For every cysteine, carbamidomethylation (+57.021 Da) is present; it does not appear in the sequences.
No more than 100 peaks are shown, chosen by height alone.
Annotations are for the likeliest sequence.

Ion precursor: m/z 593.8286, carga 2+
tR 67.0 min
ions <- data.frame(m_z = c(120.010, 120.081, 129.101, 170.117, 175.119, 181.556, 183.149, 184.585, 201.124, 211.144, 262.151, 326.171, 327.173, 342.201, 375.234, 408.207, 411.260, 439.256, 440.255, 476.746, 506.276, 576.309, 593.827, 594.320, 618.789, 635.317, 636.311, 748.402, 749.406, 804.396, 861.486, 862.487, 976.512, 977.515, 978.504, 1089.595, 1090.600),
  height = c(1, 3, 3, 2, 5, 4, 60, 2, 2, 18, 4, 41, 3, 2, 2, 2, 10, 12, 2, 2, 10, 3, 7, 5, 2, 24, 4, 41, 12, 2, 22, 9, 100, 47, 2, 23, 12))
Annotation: 175.119 is y1, 262.151 is y2, 375.234 is y3, 506.276 is y4, 635.317 is y5, 748.402 is y6, 861.486 is y7, 976.512 is y8, 1089.595 is y9, 211.144 is b2, 326.171 is b3, 439.256 is b4, 183.149 is a2, 411.260 is a4, 593.827 is precursor++, 201.124 is int LS, 342.201 is int IDI, 327.173 is b3 M+1, 440.255 is b4 M+1, 749.406 is y6 M+1, 862.487 is y7 M+1, 977.515 is y8 M+1, 1090.600 is y9 M+1
Candidate peptides:
1) PIDILEMLSR	0.99
Modified residues: none
Formula: C52H91N13O16S
Monoisotopic mass: 1185.6427 Da
Precursor mass error: -0.1 ppm
Intensity explained: 93%
Backbone bonds with an ion: 9 of 9
Protein match: mRNA-decapping enzyme 1A (DCP1A, Q9NPI6)
Location: 154-163
Neutral mass: 1185.643 Da
Order taken from the database: none

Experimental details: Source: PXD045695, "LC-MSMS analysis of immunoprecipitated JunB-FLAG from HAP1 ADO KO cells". Organism of origin: Homo sapiens. The sample: strain: HAP1; material: cells; genotype: ADO knockout, transfected with JUNB-FLAG plasmid; health: chronic myelogenous leukemia derived cell line; treatment: non-targeting control siRNA; dose: 25 nM siRNA; medium: IMDM; extract: JUNB-FLAG immunoprecipitation (Flag-Trap), Arg-C digest. Peptides were fragmented with HCD and the spectra were recorded on Orbitrap Eclipse.